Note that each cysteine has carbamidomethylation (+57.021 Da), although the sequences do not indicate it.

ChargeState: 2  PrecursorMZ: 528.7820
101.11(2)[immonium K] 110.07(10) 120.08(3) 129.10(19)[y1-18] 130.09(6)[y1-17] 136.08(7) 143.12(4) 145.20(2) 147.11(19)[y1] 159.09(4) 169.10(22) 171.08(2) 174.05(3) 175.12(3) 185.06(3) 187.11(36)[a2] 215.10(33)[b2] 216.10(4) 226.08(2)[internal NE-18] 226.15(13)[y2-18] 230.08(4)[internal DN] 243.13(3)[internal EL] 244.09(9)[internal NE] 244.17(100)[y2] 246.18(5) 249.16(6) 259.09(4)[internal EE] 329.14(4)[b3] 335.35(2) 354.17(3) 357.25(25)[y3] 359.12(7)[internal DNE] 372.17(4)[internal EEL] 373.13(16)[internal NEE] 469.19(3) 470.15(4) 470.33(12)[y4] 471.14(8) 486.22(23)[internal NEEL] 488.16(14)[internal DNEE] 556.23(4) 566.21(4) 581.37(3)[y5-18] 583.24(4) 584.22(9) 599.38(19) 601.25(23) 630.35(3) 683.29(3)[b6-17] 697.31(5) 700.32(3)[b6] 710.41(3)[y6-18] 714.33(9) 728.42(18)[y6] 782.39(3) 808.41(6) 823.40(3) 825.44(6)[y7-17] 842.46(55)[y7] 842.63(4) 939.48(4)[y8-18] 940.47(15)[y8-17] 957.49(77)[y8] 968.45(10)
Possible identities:
- VDNEELLPK - 0.99
Theoretical neutral mass: 1055.5499 Da | Measured neutral mass: 1055.549 Da

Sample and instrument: Experimental condition: material: cells. Proteolytic enzyme: trypsin. The spectra were recorded on Orbitrap Fusion Lumos.